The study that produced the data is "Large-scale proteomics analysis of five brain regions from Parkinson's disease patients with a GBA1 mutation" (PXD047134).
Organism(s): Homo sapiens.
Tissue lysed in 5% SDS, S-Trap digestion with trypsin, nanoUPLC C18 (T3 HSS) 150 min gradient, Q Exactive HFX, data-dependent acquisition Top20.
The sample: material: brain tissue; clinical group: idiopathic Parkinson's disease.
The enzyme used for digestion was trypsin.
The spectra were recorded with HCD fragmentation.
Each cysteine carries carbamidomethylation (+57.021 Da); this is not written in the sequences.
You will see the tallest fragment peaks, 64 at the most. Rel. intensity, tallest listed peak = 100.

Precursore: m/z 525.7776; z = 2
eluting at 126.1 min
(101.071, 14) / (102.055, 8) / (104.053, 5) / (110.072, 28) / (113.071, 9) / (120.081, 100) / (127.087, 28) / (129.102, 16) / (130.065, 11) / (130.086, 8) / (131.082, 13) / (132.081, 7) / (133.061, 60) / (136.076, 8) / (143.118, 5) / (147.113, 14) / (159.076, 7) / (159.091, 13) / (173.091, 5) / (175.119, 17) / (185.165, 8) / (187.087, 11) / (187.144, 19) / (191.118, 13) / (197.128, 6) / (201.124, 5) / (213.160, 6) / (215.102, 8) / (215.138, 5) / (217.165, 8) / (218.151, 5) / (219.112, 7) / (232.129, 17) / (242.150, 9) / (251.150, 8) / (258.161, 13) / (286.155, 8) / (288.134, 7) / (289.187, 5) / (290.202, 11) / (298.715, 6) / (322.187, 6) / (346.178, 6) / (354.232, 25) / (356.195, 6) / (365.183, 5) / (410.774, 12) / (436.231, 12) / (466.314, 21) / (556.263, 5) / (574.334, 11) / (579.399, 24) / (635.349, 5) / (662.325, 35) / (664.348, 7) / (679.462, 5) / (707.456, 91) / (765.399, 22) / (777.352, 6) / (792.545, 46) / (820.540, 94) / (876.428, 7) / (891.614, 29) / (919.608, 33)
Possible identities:
1) VWTMLMAAK (0.90)
PTMs: none | Molecular formula: C48H79N11O11S2 | Share of listed intensity explained: 11% | Bonds covered: 5 of 8 | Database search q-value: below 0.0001 | Source protein: Kinesin-like protein KIF3A (KIF3A, Q9Y496) | Protein positions: 549-557 | Species: Homo sapiens | Measured neutral mass: 1049.541 Da | Order not fixed by the main ion series: V1-W2, M4-M6
Identified fragments:
y7	765.399
y1-H2O	129.102
y1	147.113
W immonium	159.091
a2	258.161
b2	286.155
y1-NH3	130.086
y6	664.348
y3	289.187
y2	218.151
y2-NH3	201.124
M immonium	104.053